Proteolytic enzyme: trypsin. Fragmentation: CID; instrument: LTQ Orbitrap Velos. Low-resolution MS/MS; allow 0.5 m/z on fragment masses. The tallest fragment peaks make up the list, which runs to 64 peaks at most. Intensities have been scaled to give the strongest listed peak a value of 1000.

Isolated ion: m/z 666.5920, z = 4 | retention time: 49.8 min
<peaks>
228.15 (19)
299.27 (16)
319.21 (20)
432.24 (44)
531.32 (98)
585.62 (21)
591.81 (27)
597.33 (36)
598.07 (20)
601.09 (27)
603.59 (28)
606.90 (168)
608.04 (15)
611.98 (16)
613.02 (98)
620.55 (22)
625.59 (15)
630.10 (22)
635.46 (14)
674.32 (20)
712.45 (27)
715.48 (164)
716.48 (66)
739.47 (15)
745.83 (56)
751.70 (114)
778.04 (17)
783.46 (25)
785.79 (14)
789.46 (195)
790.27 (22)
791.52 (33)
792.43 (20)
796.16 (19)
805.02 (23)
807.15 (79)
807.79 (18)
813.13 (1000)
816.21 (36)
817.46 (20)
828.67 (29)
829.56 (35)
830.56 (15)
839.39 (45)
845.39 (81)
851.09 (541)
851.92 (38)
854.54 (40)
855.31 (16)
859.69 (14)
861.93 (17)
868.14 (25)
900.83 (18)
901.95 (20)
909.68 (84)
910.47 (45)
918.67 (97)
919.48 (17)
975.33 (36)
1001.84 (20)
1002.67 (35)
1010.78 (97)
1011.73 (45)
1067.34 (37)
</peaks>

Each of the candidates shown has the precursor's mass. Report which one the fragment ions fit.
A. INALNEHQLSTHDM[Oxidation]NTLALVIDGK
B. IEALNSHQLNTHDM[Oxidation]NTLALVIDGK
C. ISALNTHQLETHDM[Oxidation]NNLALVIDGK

Choice A (INALNEHQLSTHDM[Oxidation]NTLALVIDGK).

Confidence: 95%
Labelled peaks: 813.13 = y22³⁺, 851.09 = y23³⁺, 789.46 = y21³⁺, 715.48 = y7, 751.70 = y20³⁺, 613.02 = b16³⁺, 531.32 = y5, 918.67 = b16²⁺, 1010.78 = b18²⁺, 909.68 = b16-H2O²⁺, 716.48 = y7 M+1, 432.24 = y4, 816.21 = y15²⁺, 828.67 = y8, 868.14 = b15²⁺